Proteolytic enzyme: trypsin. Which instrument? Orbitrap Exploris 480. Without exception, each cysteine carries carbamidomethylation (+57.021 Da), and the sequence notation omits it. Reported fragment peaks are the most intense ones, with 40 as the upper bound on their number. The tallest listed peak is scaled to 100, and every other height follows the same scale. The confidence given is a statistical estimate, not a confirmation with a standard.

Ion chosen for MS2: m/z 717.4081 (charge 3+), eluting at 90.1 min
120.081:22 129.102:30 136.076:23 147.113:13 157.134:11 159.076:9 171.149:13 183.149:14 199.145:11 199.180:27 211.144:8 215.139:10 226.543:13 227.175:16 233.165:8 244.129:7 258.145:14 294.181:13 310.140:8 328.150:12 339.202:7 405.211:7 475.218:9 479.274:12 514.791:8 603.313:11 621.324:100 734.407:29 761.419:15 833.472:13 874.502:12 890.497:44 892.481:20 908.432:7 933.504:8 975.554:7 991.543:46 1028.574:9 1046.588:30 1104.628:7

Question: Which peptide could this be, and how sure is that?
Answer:
1. ILDKYQLTAITGVIPTEFK	99%

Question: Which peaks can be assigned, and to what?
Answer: y5+ at 621.324, y9+ at 991.543, y8+ at 890.497, b9+ at 1046.588, y1-H2O+ at 129.102, y6+ at 734.407, a2+ at 199.180, immonium Y at 136.076, immonium F at 120.081, b2+ at 227.175, b6+ at 761.419, internal TGV at 258.145, internal IP-CO at 183.149, y2+ at 294.181, y1+ at 147.113, y7+ at 833.472, internal PTE at 328.150, b8-H2O++ at 479.274, b7+ at 874.502, y5-H2O+ at 603.313, internal LT at 215.139, b9-H2O+ at 1028.574, internal PTEF at 475.218, internal TG at 159.076, internal PTE-H2O at 310.140, internal IP at 211.144, b9-H2O++ at 514.791, b8+ at 975.554, internal DK at 244.129, y3-H2O+ at 405.211, y10+ at 1104.628

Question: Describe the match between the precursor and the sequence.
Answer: Against the calculated m/z of 717.4084, the error is -0.5 ppm.

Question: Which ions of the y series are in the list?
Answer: y1, y2, y5, y6, y7, y8, y9 and y10.

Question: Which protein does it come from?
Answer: Uncharacterized protein involved in exopolysaccharide biosynthesis (Ferpe_0101, H9U9S0), residues 467 to 485.